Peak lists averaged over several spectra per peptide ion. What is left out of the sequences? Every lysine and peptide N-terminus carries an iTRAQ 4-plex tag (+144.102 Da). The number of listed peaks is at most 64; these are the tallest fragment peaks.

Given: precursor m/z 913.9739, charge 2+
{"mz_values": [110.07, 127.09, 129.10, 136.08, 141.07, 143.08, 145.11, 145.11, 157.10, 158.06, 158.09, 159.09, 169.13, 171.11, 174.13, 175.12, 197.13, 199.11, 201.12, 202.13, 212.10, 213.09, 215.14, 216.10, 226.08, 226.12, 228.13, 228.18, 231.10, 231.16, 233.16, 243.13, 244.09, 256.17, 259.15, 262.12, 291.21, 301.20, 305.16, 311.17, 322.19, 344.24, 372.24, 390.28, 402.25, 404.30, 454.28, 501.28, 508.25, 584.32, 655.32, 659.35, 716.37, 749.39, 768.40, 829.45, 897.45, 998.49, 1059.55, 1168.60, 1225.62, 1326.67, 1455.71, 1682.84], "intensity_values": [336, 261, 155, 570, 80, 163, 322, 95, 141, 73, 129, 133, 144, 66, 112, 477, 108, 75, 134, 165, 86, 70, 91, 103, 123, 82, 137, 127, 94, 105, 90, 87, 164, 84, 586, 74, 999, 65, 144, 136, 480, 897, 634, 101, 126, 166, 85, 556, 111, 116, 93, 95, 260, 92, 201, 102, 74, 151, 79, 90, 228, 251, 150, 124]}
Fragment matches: 175.12 -> y1; 322.19 -> y2; 508.25 -> y4; 655.32 -> y5; 768.40 -> y6; 897.45 -> y7; 998.49 -> y8; 1168.60 -> y10; 1225.62 -> y11; 1326.67 -> y12; 1455.71 -> y13; 202.13 -> b1; 259.15 -> b2; 372.24 -> b3; 501.28 -> b4; 659.35 -> b6; 716.37 -> b7; 829.45 -> b8; 1059.55 -> b10; 158.09 -> y1-17; 305.16 -> y2-17; 584.32 -> b5-18; 174.13 -> a1; 231.16 -> a2; 344.24 -> a3; 171.11 -> int GI; 197.13 -> int IT-18; 213.09 -> int ET-18; 215.14 -> int IT; 216.10 -> int TGG; 228.13 -> int GGI; 231.10 -> int ET; 243.13 -> int IE; 145.11 -> whole tag
Candidates:
#1 GGIETGGITELFGEFR - very strong
PTMs: only the fixed ones | Molecular formula: C79[13C]3H127N20[15N]O26 | Monoisotopic mass: 1825.9332 Da | Bonds covered: 14 of 15

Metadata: The biological material was derived from Plasmodium falciparum. Peptide fragmentation: HCD.